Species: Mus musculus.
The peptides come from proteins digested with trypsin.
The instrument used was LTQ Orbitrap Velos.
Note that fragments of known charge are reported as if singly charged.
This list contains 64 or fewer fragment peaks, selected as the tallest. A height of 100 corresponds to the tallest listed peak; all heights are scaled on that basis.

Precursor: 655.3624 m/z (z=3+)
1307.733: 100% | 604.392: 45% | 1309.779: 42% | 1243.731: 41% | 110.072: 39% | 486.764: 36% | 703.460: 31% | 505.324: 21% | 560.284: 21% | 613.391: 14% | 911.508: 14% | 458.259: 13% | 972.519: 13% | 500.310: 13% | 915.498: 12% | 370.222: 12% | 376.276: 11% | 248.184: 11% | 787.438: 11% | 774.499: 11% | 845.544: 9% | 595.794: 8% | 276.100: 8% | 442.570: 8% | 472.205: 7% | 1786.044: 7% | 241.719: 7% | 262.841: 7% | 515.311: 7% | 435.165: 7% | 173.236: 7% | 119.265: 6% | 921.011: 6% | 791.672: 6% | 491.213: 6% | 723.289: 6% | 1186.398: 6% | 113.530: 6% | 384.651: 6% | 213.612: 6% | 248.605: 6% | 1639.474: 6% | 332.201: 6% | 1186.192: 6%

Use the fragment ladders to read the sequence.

The neutral mass calculated from the precursor m/z 655.3624 and charge 3+ is 1963.065 Da.

From the C-terminus, the y series, with water plus one proton (19.018) as its origin:
y1 376.276: +357.258 = K(+229.16)
y2 505.324: +129.048 = E
y3 604.392: +99.068 = V
y4 703.460: +99.068 = V
y5 774.499: +71.039 = A
y6 845.544: +71.045 = A
Gap from the last y ion to MH+: 1118.53 = an unassigned stretch

b series (read from the N-terminus; start 1.007, a proton):
b? 500.310: +499.303 = a gap that fits N + R, after taking off the terminal +229.16 (order open)
b? 613.391: +113.081 = L/I
b? 787.438: +174.047 = C(+71.04)
b? 915.498: +128.060 = a gap that fits Q, or A + G (order open)
b? 972.519: +57.021 = G

Between the cleavages of b 972.519 and y 845.544, by the precursor mass: 147.02 = M(+15.99)

These singly charged ions give only part of the sequence: {499.303}LC[+71.0371]{128.060}GM[+15.9949]AAVVEK[+229.1629]. Read L as L or I.

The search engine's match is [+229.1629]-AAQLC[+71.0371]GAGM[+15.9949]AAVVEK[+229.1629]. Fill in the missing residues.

499.303 = [+229.1629]-AAQ (calculated 499.296)
128.060 = GA (calculated 128.059)
The whole peptide comes to 1963.064 Da, against 1963.065 measured.

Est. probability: 99%
Annotated peaks:
ion	m/z
y1	376.276
y2	505.324
y3	604.392
y4	703.460
y5	774.499
y6	845.544
b3	500.310
b4	613.391
b5	787.438
b7	915.498
b8	972.519